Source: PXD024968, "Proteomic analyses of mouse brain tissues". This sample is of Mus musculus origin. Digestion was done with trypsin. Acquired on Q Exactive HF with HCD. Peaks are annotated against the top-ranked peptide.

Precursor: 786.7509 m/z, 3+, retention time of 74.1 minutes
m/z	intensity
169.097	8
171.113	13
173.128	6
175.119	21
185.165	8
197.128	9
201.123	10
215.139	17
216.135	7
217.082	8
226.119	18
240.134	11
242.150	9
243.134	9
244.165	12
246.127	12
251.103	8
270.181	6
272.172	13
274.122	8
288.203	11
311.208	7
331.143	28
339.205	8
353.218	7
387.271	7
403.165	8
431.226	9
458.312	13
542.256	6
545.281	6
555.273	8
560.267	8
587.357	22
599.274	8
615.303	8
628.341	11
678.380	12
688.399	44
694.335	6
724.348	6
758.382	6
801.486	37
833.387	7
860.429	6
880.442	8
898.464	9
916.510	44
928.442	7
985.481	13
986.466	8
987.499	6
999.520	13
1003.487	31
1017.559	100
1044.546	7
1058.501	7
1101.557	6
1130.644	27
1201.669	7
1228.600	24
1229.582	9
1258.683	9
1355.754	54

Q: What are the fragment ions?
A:
mz,ion
175.12,y1
288.20,y2
387.27,y3
458.31,y4
587.36,y5
688.40,y6
801.49,y7
916.51,y8
1017.56,y9
1130.64,y10
1201.67,y11
1355.75,y13
678.38,y13^2+
171.11,b2
331.14,b3
1003.49,b9
1228.60,b12
985.48,b9-H2O
986.47,b9-NH3
542.26,b10-NH3^2+
197.13,int. IT-H2O
215.14,int. IT
216.14,int. SK
217.08,int. ES
226.12,int. QP
242.15,int. GAI
243.13,int. LE
246.13,int. LC(cam)-CO
274.12,int. LC(cam)
339.21,int. PGAI
403.17,int. C(cam)LE
431.23,int. SSKQ

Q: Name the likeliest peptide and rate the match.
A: GLC(cam)LESSKQPGAITDLTEAVLR
Probability: 0.99

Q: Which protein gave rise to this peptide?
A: Microtubule-associated protein (Map4, A0A0G2JFH2), residues 449 to 470.

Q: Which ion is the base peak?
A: At m/z 1017.559 the ion is y9, which denotes the last 9 residues (TDLTEAVLR), charge 1+.

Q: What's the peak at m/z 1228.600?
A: The peak at m/z 1228.600 is assigned to b12, which represents the first 12 residues (GLCLESSKQPGA), charge 1+.

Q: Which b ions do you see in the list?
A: b2, b3, b9 and b12.